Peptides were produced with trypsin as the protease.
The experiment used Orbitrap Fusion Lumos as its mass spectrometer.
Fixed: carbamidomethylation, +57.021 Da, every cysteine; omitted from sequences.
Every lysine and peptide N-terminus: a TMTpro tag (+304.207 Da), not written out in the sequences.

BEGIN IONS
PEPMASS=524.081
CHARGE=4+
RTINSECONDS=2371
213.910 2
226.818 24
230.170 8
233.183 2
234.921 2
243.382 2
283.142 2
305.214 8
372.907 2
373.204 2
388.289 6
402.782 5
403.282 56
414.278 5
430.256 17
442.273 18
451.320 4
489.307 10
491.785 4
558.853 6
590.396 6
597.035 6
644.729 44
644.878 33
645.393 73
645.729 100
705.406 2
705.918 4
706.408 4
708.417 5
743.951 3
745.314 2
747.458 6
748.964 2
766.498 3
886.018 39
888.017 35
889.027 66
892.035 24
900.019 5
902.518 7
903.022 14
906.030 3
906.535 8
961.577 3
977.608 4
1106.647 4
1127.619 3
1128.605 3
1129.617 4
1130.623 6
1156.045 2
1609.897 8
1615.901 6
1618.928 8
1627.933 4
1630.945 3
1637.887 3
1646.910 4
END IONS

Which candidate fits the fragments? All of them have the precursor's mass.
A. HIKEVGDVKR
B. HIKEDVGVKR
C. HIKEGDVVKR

Answer: C

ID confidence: 0.99
Annotated peaks: 403.282 [y4^2], 977.608 [y6], 489.307 [y6^2], 1106.647 [y7], 442.273 [b1], 558.853 [b4^2], 372.907 [b4^3], 644.878 [b6^2], 430.256 [b6^3], 743.951 [b8^2], 590.396 [y2-NH3], 414.278 [a1], 305.214 [tag ion]